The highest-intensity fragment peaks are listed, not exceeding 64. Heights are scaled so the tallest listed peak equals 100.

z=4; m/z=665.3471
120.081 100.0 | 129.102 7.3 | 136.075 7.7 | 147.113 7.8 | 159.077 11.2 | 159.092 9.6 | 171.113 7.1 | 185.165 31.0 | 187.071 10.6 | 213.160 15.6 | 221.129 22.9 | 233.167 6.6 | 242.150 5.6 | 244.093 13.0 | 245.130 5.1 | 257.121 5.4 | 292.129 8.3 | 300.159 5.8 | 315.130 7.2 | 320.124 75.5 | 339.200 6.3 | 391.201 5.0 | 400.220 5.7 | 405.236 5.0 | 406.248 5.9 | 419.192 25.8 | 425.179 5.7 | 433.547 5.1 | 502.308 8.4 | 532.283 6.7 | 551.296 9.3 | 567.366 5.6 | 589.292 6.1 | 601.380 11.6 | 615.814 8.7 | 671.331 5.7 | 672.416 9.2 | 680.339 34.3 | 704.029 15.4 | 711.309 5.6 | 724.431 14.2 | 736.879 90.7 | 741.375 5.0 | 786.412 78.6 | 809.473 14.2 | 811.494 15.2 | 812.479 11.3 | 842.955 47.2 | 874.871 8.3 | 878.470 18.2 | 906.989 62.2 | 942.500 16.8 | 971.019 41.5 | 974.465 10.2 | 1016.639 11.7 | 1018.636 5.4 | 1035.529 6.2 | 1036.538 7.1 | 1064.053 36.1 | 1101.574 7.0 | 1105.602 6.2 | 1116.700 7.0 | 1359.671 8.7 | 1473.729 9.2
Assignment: DGFVLGEGAGALVLEEYEHAVARGAK - 99%
PTMs: none | Formula: C118H184N32O38 | Mass error: +5.4 ppm | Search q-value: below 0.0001 | Source protein: 3-oxoacyl-[acyl-carrier-protein] synthase 2 (Celly_1253, F0RGQ2) | Taxon: Cellulophaga lytica | Order not shown by the fragments: D1-F3, Y17-E18, A22-A25
Annotation: 120.081 imm F | 736.879 y13++ | 786.412 y14++ | 320.124 b3+ | 906.989 y17++ | 842.955 y15++ | 971.019 y19++ | 1064.053 y21++ | 680.339 y12++ | 185.165 VL-CO internal | 419.192 b4+ | 878.470 y16++ | 942.500 y18++ | 213.160 VL internal | 809.473 y8+ | 244.093 GEG internal | 601.380 y6+ | 159.077 GE-CO internal | 187.071 GE internal | 974.465 b11+ | 551.296 y10++ | 672.416 y7+ | 615.814 y11++ | 1359.671 y12+ | 502.308 y5+ | 292.129 a3+ | 147.113 y1+ | 136.075 imm Y | 129.102 y1-H2O+ | 315.130 GEGA internal | 171.113 LG internal | 1101.574 y10+ | 532.283 b5+ | 1035.529 y20++ | 589.292 b6+ | 671.331 y12-H2O++ | 242.150 GAL internal | 405.236 y8++ | 391.201 a4+

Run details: Species in the dataset: Cellulophaga lytica and Pseudosulfitobacter pseudonitzschiae. The sample: material: cells from agar colonies; medium: RMAR agar (1.2% agar). Enzyme used for proteolysis: trypsin. Mass spectrometer Orbitrap Exploris 480, fragmentation HCD.